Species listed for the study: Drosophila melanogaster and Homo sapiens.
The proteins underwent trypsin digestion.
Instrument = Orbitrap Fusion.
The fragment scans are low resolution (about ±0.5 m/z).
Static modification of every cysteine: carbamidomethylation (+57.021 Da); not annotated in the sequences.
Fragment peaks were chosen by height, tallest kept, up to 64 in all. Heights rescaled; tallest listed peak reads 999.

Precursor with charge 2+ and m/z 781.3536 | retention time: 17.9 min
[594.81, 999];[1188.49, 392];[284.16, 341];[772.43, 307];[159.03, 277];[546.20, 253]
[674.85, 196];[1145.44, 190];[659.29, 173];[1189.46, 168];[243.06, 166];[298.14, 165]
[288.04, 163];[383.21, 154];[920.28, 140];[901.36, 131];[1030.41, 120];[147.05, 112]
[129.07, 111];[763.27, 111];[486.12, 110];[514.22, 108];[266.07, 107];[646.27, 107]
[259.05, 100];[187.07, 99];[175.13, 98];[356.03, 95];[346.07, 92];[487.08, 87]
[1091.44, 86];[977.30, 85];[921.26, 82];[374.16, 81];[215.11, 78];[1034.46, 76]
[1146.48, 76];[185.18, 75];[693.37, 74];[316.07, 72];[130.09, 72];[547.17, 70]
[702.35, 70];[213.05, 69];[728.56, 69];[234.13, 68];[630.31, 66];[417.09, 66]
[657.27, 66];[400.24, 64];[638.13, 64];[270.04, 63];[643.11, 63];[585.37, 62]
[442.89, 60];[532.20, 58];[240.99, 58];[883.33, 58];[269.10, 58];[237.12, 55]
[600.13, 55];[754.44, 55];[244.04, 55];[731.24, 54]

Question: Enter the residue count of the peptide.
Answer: Peptide length = 18 residues.

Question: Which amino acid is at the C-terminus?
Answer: R, that is, arginine.

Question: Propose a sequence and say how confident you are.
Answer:
#1 MGGGAPGGGPGGAGMFQR (very high)

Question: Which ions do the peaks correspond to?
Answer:
mz,ion
175.13,y1
346.07,a5
356.03,b5-H2O
374.16,b5
546.20,y12++
585.37,b8
594.81,y13++
630.31,y14++
638.13,y5
659.29,y15++
772.43,parent-H2O++
920.28,y9
921.26,y9 13C
977.30,y10
1034.46,y11
1091.44,y12
1188.49,y13
1189.46,y13 13C

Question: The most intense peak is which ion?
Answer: m/z 594.81: y13++, the last 13 residues (PGGGPGGAGMFQR), charge 2+.